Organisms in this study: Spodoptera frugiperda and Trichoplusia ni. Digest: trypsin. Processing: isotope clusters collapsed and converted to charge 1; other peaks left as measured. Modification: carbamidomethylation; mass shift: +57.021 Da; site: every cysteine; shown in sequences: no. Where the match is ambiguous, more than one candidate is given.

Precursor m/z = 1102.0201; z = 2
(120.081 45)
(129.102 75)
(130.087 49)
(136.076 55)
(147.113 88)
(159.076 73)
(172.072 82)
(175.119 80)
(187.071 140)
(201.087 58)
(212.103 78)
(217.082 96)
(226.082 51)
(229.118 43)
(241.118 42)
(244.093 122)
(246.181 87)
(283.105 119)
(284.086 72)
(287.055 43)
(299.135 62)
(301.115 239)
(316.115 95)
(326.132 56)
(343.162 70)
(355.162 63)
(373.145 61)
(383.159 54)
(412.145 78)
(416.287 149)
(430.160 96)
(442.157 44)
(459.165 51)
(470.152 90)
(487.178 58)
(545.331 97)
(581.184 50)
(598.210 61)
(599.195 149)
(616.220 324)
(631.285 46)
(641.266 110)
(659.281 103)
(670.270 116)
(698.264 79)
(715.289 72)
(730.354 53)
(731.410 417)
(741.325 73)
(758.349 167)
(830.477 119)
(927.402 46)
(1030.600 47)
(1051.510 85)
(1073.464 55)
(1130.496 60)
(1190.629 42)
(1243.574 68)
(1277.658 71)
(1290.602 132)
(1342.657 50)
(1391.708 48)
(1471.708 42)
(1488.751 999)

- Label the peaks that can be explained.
  147.113 is y1 +K, 246.181 is y2 +V, 416.287 is y4 +GI, 545.331 is y5 +E, 731.410 is y6 +W, 830.477 is y7 +V, 1030.600 is y9 +SL, 1190.629 is y10 +C, 1277.658 is y11 +S, 1391.708 is y12 +N, 1488.751 is y13 +P, 187.071 is b2 +DA, 316.115 is b3 +E, 487.178 is b5 +GN, 616.220 is b6 +E, 715.289 is b7 +V, 129.102 is y1-H2O, 130.087 is y1-NH3, 470.152 is b5-NH3, 598.210 is b6-H2O, 599.195 is b6-NH3, 698.264 is b7-NH3, 159.076 is a2, 172.072 is int. GN, 201.087 is int. AE, 212.103 is int. PN, 226.082 is int. NE-H2O, 229.118 is int. EV, 244.093 is int. NE, 283.105 is int. EGN-H2O, 299.135 is int. PNS, 301.115 is int. EGN, 343.162 is int. NEV, 430.160 is int. EGNE, 459.165 is int. PNSC, 659.281 is int. PNSCSL

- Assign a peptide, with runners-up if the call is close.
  {"DAEGNEVPNSCSLVWEGIVK": 0.99}

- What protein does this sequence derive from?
  LOW QUALITY PROTEIN: U4/U6 small nuclear ribonucleoprotein Prp3 (LOC118278569, A0A9R0E647, Spodoptera frugiperda), residues 637 to 656; it is shared, with other genes numbering 1.

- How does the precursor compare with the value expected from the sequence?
  Expected m/z 1102.0204; deviation -0.3 ppm.